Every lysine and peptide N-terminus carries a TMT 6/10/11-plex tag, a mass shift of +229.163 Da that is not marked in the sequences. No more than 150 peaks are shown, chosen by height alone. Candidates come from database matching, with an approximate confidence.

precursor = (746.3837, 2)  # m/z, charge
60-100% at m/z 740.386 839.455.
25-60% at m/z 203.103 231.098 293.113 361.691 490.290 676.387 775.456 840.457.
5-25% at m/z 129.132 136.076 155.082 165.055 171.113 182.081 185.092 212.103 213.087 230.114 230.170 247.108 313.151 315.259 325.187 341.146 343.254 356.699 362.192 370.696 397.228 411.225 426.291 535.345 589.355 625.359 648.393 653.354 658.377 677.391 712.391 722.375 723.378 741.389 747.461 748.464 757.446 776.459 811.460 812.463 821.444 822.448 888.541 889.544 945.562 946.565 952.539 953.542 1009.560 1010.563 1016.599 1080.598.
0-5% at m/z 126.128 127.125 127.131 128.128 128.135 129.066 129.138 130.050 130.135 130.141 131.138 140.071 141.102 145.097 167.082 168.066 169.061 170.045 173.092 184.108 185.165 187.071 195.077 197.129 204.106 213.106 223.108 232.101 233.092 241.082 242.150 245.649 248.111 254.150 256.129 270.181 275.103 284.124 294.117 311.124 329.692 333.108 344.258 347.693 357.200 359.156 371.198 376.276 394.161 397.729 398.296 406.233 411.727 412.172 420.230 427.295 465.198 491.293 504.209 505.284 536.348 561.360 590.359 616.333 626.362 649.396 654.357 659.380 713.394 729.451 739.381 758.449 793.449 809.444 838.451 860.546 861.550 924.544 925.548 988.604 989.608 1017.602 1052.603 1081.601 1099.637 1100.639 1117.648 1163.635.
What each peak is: 182.081 y1 +Y; 311.124 y2 +E; 412.172 y3 +T; 343.254 b1 +L; 490.290 b2 +M(ox); 653.354 b3 +Y; 740.386 b4 +S; 839.455 b5 +V; 952.539 b6 +I; 1009.560 b7 +G; 1080.598 b8 +A; 293.113 y2-H2O; 394.161 y3-H2O; 465.198 y4-H2O; 426.291 b2-CH4SO; 589.355 b3-CH4SO; 676.387 b4-CH4SO; 722.375 b4-H2O; 775.456 b5-CH4SO; 821.444 b5-H2O; 888.541 b6-CH4SO; 945.562 b7-CH4SO; 1016.599 b8-CH4SO; 1117.648 b9-CH4SO; 1163.635 b9-H2O; 315.259 a1; 625.359 a3; 712.391 a4; 811.460 a5; 924.544 a6; 1052.603 a8; 129.066 internal-GA; 145.097 internal-AT-CO; 155.082 internal-AT-H2O; 171.113 internal-IG; 173.092 internal-AT; 203.103 internal-TE-CO; 212.103 internal-GAT-H2O; 213.087 internal-TE-H2O; 230.114 internal-GAT; 231.098 internal-TE; 242.150 internal-IGA; 270.181 internal-VIG; 359.156 internal-GATE; 136.076 immonium Y; 230.170 whole tag; 126.128 tag reporter; 127.125 tag reporter; 127.131 tag reporter; 128.128 tag reporter; 128.135 tag reporter; 129.132 tag reporter; 129.138 tag reporter; 130.135 tag reporter; 130.141 tag reporter; 131.138 tag reporter; 204.106 internal-TE-CO iso1; 213.106 internal-GAT-H2O iso1; 232.101 internal-TE iso1; 294.117 y2-H2O iso1; 344.258 b1 iso1; 427.295 b2-CH4SO iso1; 491.293 b2 iso1; 590.359 b3-CH4SO iso1; 626.362 a3 iso1; 654.357 b3 iso1; 677.391 b4-CH4SO iso1; 713.394 a4 iso1; 723.378 b4-H2O iso1; 741.389 b4 iso1; 776.459 b5-CH4SO iso1; 812.463 a5 iso1; 822.448 b5-H2O iso1; 840.457 b5 iso1; 889.544 b6-CH4SO iso1; 925.548 a6 iso1; 946.565 b7-CH4SO iso1; 953.542 b6 iso1; 1010.563 b7 iso1; 1017.602 b8-CH4SO iso1; 1081.601 b8 iso1
Suggested sequence: LM(ox)YSVIGATEY, 99%
Modifications: oxidation on M2
Molecular formula: C65[13C]4H107N12[15N]O21S
Precursor error: -0.1 ppm
Cleavages seen: 10 of 10
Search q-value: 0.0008
Organism: Drosophila melanogaster

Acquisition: Taxonomy: Drosophila melanogaster. Recorded for this sample: run type: fraction series; strain: w1118; material: thorax (skeletal muscle), male; mixed conditions: age 1 week and 8 weeks; fraction: 8. Enzyme used for proteolysis: trypsin. Instrument used: Orbitrap Fusion. Fragmentation used: HCD.